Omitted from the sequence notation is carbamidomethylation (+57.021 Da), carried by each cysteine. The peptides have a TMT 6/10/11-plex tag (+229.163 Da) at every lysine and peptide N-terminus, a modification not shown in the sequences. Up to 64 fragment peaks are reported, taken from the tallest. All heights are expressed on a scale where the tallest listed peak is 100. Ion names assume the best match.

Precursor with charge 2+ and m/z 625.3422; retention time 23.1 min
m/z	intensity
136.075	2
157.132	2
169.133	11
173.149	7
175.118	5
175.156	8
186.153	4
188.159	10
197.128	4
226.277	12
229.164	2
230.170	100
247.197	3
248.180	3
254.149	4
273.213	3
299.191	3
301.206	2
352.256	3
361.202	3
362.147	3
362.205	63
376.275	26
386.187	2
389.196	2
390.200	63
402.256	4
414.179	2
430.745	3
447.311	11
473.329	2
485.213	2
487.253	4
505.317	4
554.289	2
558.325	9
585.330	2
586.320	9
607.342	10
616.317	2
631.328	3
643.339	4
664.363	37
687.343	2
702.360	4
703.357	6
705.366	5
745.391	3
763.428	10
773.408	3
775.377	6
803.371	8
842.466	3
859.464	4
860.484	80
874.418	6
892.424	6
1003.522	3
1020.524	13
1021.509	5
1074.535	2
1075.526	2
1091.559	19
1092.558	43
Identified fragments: y1 (376.28), y2 (447.31), y3 (607.34), y4 (664.36), y5 (763.43), y6 (860.48), y6 2+ (430.75), b1 (390.20), b2 (487.25), b3 (586.32), b4 (643.34), b5 (803.37), a1 (362.21), a3 (558.33), a5 (775.38), int(PV-CO) (169.13), int(PV) (197.13), int(PVG) (254.15), int(PVGC) (414.18), int(PVGCA) (485.21), cleaved tag (230.17)
Possible peptides:
* CPVGCAK - 0.99
Modified residues: only the fixed ones
Molecular formula: C47[13C]8H94N12[15N]2O14S2
Explained intensity: 67%
Backbone bonds with an ion: 6 of 6
Peptide ends: one end was not made by the enzyme
Residues the ladder does not order: none

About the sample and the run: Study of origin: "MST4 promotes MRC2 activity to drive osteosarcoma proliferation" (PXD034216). Source organism: Homo sapiens. The protein sample was treated with trypsin for digestion. Note that the data were acquired on Orbitrap Fusion with HCD fragmentation.